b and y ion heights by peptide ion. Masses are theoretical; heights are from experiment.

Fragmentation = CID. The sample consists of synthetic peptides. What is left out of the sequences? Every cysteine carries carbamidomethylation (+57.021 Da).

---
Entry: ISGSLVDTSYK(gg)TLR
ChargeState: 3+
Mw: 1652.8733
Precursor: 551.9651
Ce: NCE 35
peakList:
  - mz: 175.119
    ab: 20
    ion: "y1"
  - mz: 201.123
    ab: 70
    ion: "b2"
  - mz: 288.203
    ab: 20
    ion: "y2"
  - mz: 316.198
    ab: 10
    ion: "y4^2+"
  - mz: 345.177
    ab: 80
    ion: "b4"
  - mz: 389.251
    ab: 60
    ion: "y3"
  - mz: 397.730
    ab: 40
    ion: "y5^2+"
  - mz: 441.246
    ab: 30
    ion: "y6^2+"
  - mz: 458.261
    ab: 120
    ion: "b5"
  - mz: 491.769
    ab: 110
    ion: "y7^2+"
  - mz: 557.329
    ab: 60
    ion: "b6"
  - mz: 598.817
    ab: 100
    ion: "y9^2+"
  - mz: 631.389
    ab: 50
    ion: "y4"
  - mz: 633.322
    ab: 10
    ion: "b11^2+"
  - mz: 655.359
    ab: 70
    ion: "y10^2+"
  - mz: 672.356
    ab: 80
    ion: "b7"
  - mz: 698.875
    ab: 20
    ion: "y11^2+"
  - mz: 727.386
    ab: 549
    ion: "y12^2+"
  - mz: 770.902
    ab: 999
    ion: "y13^2+"
  - mz: 794.452
    ab: 30
    ion: "y5"
  - mz: 881.484
    ab: 30
    ion: "y6"
  - mz: 982.532
    ab: 20
    ion: "y7"
  - mz: 1097.559
    ab: 30
    ion: "y8"

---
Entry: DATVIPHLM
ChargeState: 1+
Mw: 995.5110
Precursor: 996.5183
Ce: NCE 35
peakList:
  - mz: 387.187
    ab: 20
    ion: "b4"
  - mz: 400.201
    ab: 70
    ion: "y3"
  - mz: 497.254
    ab: 999
    ion: "y4"
  - mz: 500.271
    ab: 30
    ion: "b5"
  - mz: 610.338
    ab: 80
    ion: "y5"
  - mz: 709.407
    ab: 30
    ion: "y6"
  - mz: 734.383
    ab: 140
    ion: "b7"
  - mz: 810.454
    ab: 30
    ion: "y7"
  - mz: 847.467
    ab: 490
    ion: "b8"
  - mz: 881.491
    ab: 90
    ion: "y8"

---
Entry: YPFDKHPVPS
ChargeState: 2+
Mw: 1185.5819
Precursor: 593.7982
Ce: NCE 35
peakList:
  - mz: 203.103
    ab: 470
    ion: "y2"
  - mz: 261.123
    ab: 20
    ion: "b2"
  - mz: 390.206
    ab: 20
    ion: "y7^2+"
  - mz: 394.690
    ab: 10
    ion: "b6^2+"
  - mz: 399.224
    ab: 20
    ion: "y4"
  - mz: 463.740
    ab: 60
    ion: "y8^2+"
  - mz: 492.751
    ab: 250
    ion: "b8^2+"
  - mz: 512.267
    ab: 90
    ion: "y9^2+"
  - mz: 523.219
    ab: 40
    ion: "b4"
  - mz: 536.283
    ab: 40
    ion: "y5"
  - mz: 541.277
    ab: 40
    ion: "b9^2+"
  - mz: 651.314
    ab: 30
    ion: "b5"
  - mz: 664.378
    ab: 20
    ion: "y6"
  - mz: 779.405
    ab: 30
    ion: "y7"
  - mz: 788.373
    ab: 20
    ion: "b6"
  - mz: 926.473
    ab: 80
    ion: "y8"
  - mz: 984.494
    ab: 999
    ion: "b8"

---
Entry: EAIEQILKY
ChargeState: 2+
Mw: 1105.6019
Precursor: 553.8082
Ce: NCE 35
peakList:
  - mz: 182.081
    ab: 538
    ion: "y1"
  - mz: 201.087
    ab: 55
    ion: "b2"
  - mz: 310.176
    ab: 922
    ion: "y2"
  - mz: 314.171
    ab: 33
    ion: "b3"
  - mz: 397.226
    ab: 33
    ion: "y6^2+"
  - mz: 423.260
    ab: 274
    ion: "y3"
  - mz: 443.214
    ab: 33
    ion: "b4"
  - mz: 453.768
    ab: 274
    ion: "y7^2+"
  - mz: 463.271
    ab: 307
    ion: "b8^2+"
  - mz: 536.344
    ab: 209
    ion: "y4"
  - mz: 571.272
    ab: 44
    ion: "b5"
  - mz: 664.403
    ab: 121
    ion: "y5"
  - mz: 684.356
    ab: 209
    ion: "b6"
  - mz: 793.445
    ab: 230
    ion: "y6"
  - mz: 797.440
    ab: 999
    ion: "b7"
  - mz: 906.529
    ab: 99
    ion: "y7"
  - mz: 925.535
    ab: 746
    ion: "b8"

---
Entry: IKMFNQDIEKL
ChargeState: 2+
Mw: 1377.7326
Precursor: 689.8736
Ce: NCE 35
peakList:
  - mz: 242.186
    ab: 150
    ion: "b2"
  - mz: 260.197
    ab: 180
    ion: "y2"
  - mz: 373.227
    ab: 130
    ion: "b3"
  - mz: 389.239
    ab: 120
    ion: "y3"
  - mz: 430.230
    ab: 20
    ion: "y7^2+"
  - mz: 502.324
    ab: 280
    ion: "y4"
  - mz: 503.764
    ab: 20
    ion: "y8^2+"
  - mz: 520.295
    ab: 70
    ion: "b4"
  - mz: 560.279
    ab: 50
    ion: "b9^2+"
  - mz: 569.284
    ab: 10
    ion: "y9^2+"
  - mz: 617.350
    ab: 120
    ion: "y5"
  - mz: 624.326
    ab: 509
    ion: "b10^2+"
  - mz: 633.332
    ab: 999
    ion: "y10^2+"
  - mz: 745.409
    ab: 100
    ion: "y6"
  - mz: 762.397
    ab: 90
    ion: "b6"
  - mz: 859.452
    ab: 250
    ion: "y7"
  - mz: 877.424
    ab: 370
    ion: "b7"
  - mz: 990.508
    ab: 350
    ion: "b8"
  - mz: 1006.520
    ab: 500
    ion: "y8"
  - mz: 1119.550
    ab: 789
    ion: "b9"
  - mz: 1137.561
    ab: 959
    ion: "y9"
  - mz: 1247.645
    ab: 40
    ion: "b10"

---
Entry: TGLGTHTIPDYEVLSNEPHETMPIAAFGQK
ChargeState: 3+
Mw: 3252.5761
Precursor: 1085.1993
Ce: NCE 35
peakList:
  - mz: 332.193
    ab: 31
    ion: "y3"
  - mz: 479.261
    ab: 61
    ion: "y4"
  - mz: 550.298
    ab: 46
    ion: "y5"
  - mz: 567.289
    ab: 31
    ion: "b6"
  - mz: 578.785
    ab: 31
    ion: "b11^2+"
  - mz: 596.805
    ab: 31
    ion: "y11^2+"
  - mz: 621.336
    ab: 77
    ion: "y6"
  - mz: 643.307
    ab: 15
    ion: "b12^2+"
  - mz: 665.335
    ab: 31
    ion: "y12^2+"
  - mz: 668.336
    ab: 61
    ion: "b7"
  - mz: 692.841
    ab: 31
    ion: "b13^2+"
  - mz: 713.861
    ab: 307
    ion: "y13^2+"
  - mz: 749.383
    ab: 15
    ion: "b14^2+"
  - mz: 778.382
    ab: 31
    ion: "y14^2+"
  - mz: 781.420
    ab: 261
    ion: "b8"
  - mz: 792.899
    ab: 15
    ion: "b15^2+"
  - mz: 831.472
    ab: 307
    ion: "y8"
  - mz: 835.404
    ab: 77
    ion: "y15^2+"
  - mz: 878.473
    ab: 77
    ion: "b9"
  - mz: 914.442
    ab: 77
    ion: "b17^2+"
  - mz: 935.462
    ab: 123
    ion: "y17^2+"
  - mz: 962.513
    ab: 123
    ion: "y9"
  - mz: 984.996
    ab: 61
    ion: "y18^2+"
  - mz: 993.500
    ab: 138
    ion: "b10"
  - mz: 1031.497
    ab: 77
    ion: "b19^2+"
  - mz: 1049.517
    ab: 46
    ion: "y19^2+"
  - mz: 1063.560
    ab: 246
    ion: "y10"
  - mz: 1096.019
    ab: 31
    ion: "b20^2+"
  - mz: 1131.049
    ab: 200
    ion: "y20^2+"
  - mz: 1146.543
    ab: 108
    ion: "b21^2+"
  - mz: 1156.563
    ab: 46
    ion: "b11"
  - mz: 1188.562
    ab: 46
    ion: "y21^2+"
  - mz: 1192.603
    ab: 138
    ion: "y11"
  - mz: 1212.063
    ab: 77
    ion: "b22^2+"
  - mz: 1237.089
    ab: 999
    ion: "y22^2+"
  - mz: 1260.589
    ab: 31
    ion: "b23^2+"
  - mz: 1285.606
    ab: 108
    ion: "b12"
  - mz: 1293.631
    ab: 277
    ion: "y23^2+"
  - mz: 1317.131
    ab: 77
    ion: "b24^2+"
  - mz: 1329.662
    ab: 46
    ion: "y12"
  - mz: 1344.155
    ab: 154
    ion: "y24^2+"
  - mz: 1352.650
    ab: 92
    ion: "b25^2+"
  - mz: 1384.674
    ab: 77
    ion: "b13"
  - mz: 1388.168
    ab: 138
    ion: "b26^2+"
  - mz: 1412.684
    ab: 138
    ion: "y25^2+"
  - mz: 1426.715
    ab: 338
    ion: "y13"
  - mz: 1461.703
    ab: 77
    ion: "b27^2+"
  - mz: 1463.208
    ab: 31
    ion: "y26^2+"
  - mz: 1491.719
    ab: 31
    ion: "y27^2+"
  - mz: 1497.758
    ab: 108
    ion: "b14"
  - mz: 1548.261
    ab: 15
    ion: "y28^2+"
  - mz: 1554.243
    ab: 31
    ion: "b29^2+"
  - mz: 1555.757
    ab: 46
    ion: "y14"
  - mz: 1584.790
    ab: 31
    ion: "b15"
  - mz: 1669.800
    ab: 31
    ion: "y15"
  - mz: 1698.833
    ab: 31
    ion: "b16"
  - mz: 1756.832
    ab: 61
    ion: "y16"
  - mz: 1827.876
    ab: 154
    ion: "b17"

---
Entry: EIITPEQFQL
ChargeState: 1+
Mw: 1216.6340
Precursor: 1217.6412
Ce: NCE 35
peakList:
  - mz: 457.266
    ab: 20
    ion: "b4"
  - mz: 535.287
    ab: 50
    ion: "y4"
  - mz: 664.330
    ab: 10
    ion: "y5"
  - mz: 761.383
    ab: 999
    ion: "y6"
  - mz: 811.420
    ab: 90
    ion: "b7"
  - mz: 862.430
    ab: 549
    ion: "y7"
  - mz: 958.488
    ab: 290
    ion: "b8"
  - mz: 975.515
    ab: 200
    ion: "y8"
  - mz: 1086.547
    ab: 470
    ion: "b9"

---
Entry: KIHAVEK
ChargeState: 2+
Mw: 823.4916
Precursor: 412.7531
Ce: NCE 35
peakList:
  - mz: 147.113
    ab: 294
    ion: "y1"
  - mz: 225.645
    ab: 372
    ion: "b4^2+"
  - mz: 242.186
    ab: 294
    ion: "b2"
  - mz: 275.179
    ab: 39
    ion: "b5^2+"
  - mz: 276.155
    ab: 59
    ion: "y2"
  - mz: 292.164
    ab: 39
    ion: "y5^2+"
  - mz: 339.700
    ab: 78
    ion: "b6^2+"
  - mz: 348.706
    ab: 78
    ion: "y6^2+"
  - mz: 375.224
    ab: 98
    ion: "y3"
  - mz: 379.245
    ab: 137
    ion: "b3"
  - mz: 446.261
    ab: 39
    ion: "y4"
  - mz: 450.282
    ab: 59
    ion: "b4"
  - mz: 549.351
    ab: 98
    ion: "b5"
  - mz: 583.320
    ab: 490
    ion: "y5"
  - mz: 678.393
    ab: 999
    ion: "b6"
  - mz: 696.404
    ab: 294
    ion: "y6"

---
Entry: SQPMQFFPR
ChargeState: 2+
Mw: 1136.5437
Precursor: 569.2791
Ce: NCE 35
peakList:
  - mz: 175.119
    ab: 30
    ion: "y1"
  - mz: 216.098
    ab: 220
    ion: "b2"
  - mz: 272.172
    ab: 40
    ion: "y2"
  - mz: 419.240
    ab: 40
    ion: "y3"
  - mz: 461.734
    ab: 959
    ion: "y7^2+"
  - mz: 694.367
    ab: 30
    ion: "y5"
  - mz: 719.318
    ab: 30
    ion: "b6"
  - mz: 825.408
    ab: 10
    ion: "y6"
  - mz: 866.387
    ab: 40
    ion: "b7"
  - mz: 922.460
    ab: 999
    ion: "y7"